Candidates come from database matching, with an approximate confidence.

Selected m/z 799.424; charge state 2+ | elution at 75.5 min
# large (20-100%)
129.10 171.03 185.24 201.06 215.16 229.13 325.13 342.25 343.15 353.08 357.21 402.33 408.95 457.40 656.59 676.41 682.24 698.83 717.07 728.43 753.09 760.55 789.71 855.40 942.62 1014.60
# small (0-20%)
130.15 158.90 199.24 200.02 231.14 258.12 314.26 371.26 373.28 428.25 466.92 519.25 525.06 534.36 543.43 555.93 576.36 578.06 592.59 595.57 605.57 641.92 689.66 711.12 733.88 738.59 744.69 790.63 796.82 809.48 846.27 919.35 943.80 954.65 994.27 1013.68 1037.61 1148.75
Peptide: DLLDQASPDQIALAK 99%
PTMs: none
Bonds covered: 7 of 14
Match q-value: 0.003
From protein: Shikimate kinase (aroK, A0A2N9ASR7)
Order taken from the database: D1-L2, P8-I11, A12-K15
Explained peaks: y1-18 at 129.10; a2 at 201.06; b2 at 229.13; a3 or y3-17 at 314.26; b3 at 342.25; y4 at 402.33; b4 at 457.40; y8 at 855.40; y9 at 942.62; y9+i at 943.80; y10 at 1013.68

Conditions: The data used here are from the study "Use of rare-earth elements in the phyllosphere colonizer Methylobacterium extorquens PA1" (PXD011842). This one is from Methylorubrum extorquens PA1. Protease: trypsin. The peptide ions were fragmented by HCD; the mass spectrometer was Orbitrap Fusion. Fragment tolerance: 0.5 m/z.